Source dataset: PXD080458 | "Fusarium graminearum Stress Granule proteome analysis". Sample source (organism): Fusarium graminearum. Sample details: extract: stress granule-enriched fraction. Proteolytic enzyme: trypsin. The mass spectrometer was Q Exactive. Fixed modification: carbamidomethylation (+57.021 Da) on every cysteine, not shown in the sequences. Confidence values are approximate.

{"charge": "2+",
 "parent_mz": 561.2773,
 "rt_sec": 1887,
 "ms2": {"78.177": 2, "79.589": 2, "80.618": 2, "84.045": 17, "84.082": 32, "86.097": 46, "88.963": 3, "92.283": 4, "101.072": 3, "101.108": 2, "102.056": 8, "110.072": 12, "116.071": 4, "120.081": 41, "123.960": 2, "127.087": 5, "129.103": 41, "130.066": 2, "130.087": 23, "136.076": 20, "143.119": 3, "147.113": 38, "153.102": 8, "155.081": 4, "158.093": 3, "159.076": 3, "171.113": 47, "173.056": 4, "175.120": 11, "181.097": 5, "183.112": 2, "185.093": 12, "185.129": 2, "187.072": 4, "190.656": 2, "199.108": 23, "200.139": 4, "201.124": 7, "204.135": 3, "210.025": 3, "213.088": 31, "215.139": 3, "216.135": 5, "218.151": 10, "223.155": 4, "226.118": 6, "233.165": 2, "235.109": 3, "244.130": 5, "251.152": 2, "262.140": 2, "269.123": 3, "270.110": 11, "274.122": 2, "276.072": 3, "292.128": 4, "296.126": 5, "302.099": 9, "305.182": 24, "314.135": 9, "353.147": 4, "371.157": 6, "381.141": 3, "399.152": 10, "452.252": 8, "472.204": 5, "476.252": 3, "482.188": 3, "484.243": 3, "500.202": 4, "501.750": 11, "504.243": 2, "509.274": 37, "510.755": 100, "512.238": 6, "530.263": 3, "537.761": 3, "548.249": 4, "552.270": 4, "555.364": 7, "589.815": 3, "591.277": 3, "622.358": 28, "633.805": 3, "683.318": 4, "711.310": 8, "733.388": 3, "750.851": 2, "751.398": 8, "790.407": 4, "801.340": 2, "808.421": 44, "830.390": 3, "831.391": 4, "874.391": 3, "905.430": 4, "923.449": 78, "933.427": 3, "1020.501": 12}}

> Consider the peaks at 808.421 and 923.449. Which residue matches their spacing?
The two peaks differ by 115.028; this matches asparagine (N) with deamidation, residue mass 115.027.

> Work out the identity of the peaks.
84.045 [Imm-E-H2O]; 84.082 [Imm-K-NH3]; 86.097 [Imm-L/I]; 101.108 [Imm-K]; 102.056 [Imm-E]; 120.081 [Imm-F]; 129.103 [y1-H2O+]; 130.087 [y1-NH3+]; 147.113 [y1+]; 159.076 [int SA]; 171.113 [a2+]; 173.056 [int N[Deamidated]G]; 181.097 [b2-H2O+]; 185.093 [int PN[Deamidated]-CO]; 187.072 [int GE]; 199.108 [b2+]; 200.139 [y2-H2O+]; 201.124 [y2-NH3+]; 213.088 [int PN[Deamidated]]; 218.151 [y2+]; 235.109 [int FS]; 270.110 [int PN[Deamidated]G]; 274.122 [int GFS-H2O]; 292.128 [int GFS]; 296.126 [b3-H2O+]; 302.099 [int N[Deamidated]GE]; 305.182 [y3+]; 314.135 [b3+]; 353.147 [b4-H2O+]; 371.157 [b4+]; 399.152 [int PN[Deamidated]GE]; 452.252 [y4+]; 472.204 [a5+]; 482.188 [b5-H2O+]; 500.202 [b5+]; 501.750 [y10-H2O++]; 509.274 [y5+]; 510.755 [y10++]; 512.238 [int PN[Deamidated]GEL]; 552.270 [p-H2O++]; 622.358 [y6+]; 733.388 [y7-H2O+]; 751.398 [y7+]; 790.407 [y8-H2O+]; 808.421 [y8+]; 923.449 [y9+]; 1020.501 [y10+]

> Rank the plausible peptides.
TPN[Deamidated]GELGFSAK
Reliability: very strong
Alternatives: none found

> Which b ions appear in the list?
b2, b3, b4 and b5.

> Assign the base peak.
m/z 510.755 corresponds to y10++, i.e. the last 10 residues (PNGELGFSAK), charge 2+.

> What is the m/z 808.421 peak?
Peak m/z 808.421 -> y8+: the last 8 residues (GELGFSAK), charge 1+.